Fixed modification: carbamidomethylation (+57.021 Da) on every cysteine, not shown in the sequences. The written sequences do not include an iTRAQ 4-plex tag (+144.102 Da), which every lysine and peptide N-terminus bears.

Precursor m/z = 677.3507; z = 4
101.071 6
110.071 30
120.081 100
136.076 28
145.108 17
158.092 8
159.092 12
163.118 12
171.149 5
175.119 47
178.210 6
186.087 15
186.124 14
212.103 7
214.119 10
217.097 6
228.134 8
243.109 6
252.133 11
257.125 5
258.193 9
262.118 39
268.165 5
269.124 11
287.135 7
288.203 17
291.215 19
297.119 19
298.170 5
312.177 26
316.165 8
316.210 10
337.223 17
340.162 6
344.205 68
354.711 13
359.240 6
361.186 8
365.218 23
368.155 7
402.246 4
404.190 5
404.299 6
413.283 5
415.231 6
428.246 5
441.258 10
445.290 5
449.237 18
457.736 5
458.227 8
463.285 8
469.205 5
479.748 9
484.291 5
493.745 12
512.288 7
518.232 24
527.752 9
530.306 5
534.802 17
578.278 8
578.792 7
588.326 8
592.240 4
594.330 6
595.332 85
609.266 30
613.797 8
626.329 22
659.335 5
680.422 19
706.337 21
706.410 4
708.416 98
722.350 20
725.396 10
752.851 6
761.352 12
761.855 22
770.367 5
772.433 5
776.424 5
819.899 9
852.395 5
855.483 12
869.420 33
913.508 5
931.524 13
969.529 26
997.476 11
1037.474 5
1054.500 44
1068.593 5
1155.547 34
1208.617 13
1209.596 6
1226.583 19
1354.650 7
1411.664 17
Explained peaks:
101.071: imm Q
110.071: imm H
120.081: imm F
145.108: cleaved tag
158.092: y1-NH3
175.119: y1
186.087: QG internal
186.124: NV-CO internal
214.119: NV internal
228.134: VQ internal
243.109: QGG internal
252.133: PPG internal
257.125: GGAA internal
262.118: FN internal
268.165: PGL internal
269.124: TGQ-H2O internal
287.135: TGQ internal
312.177: y2
316.210: a3
344.205: b3
361.186: FNV internal
365.218: PPGL internal
415.231: PGLF internal
441.258: b4
449.237: y3
512.288: PPGLF internal
527.752: y8++
578.278: y9++
592.240: y4-NH3
595.332: b6
609.266: y4
613.797: y10++
626.329: PPGLFN internal
680.422: a7
706.337: y13++
708.416: b7
722.350: y5
761.855: y14-NH3++
770.367: y14++
819.899: y15++
852.395: y6-NH3
855.483: b8
869.420: y6
969.529: b9
997.476: y7
1037.474: y8-NH3
1054.500: y8
1068.593: b10
1155.547: y9
1208.617: y23-H2O++
1226.583: y10
1354.650: y12
1411.664: y13
Match: AGAPPGLFNVVQGGAATGQFLCHHR
Match confidence: confident, 99%
Mods: only the fixed ones
Molecular formula: C117[13C]3H184N37[15N]O32S
Theoretical neutral mass: 2705.3731 Da
Mass error: +0.2 ppm
Bonds covered: 20 of 24
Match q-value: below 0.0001
Source protein: 4-trimethylaminobutyraldehyde dehydrogenase (Aldh9a1, Q9JLJ2)
Neutral mass: 2705.374 Da
Stretches of unproven order: A1-A3, P5-G6, G14-A15

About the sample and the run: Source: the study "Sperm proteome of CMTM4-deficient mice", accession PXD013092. Material from Mus musculus was analysed. Enzyme: trypsin. The spectra were recorded on Q Exactive.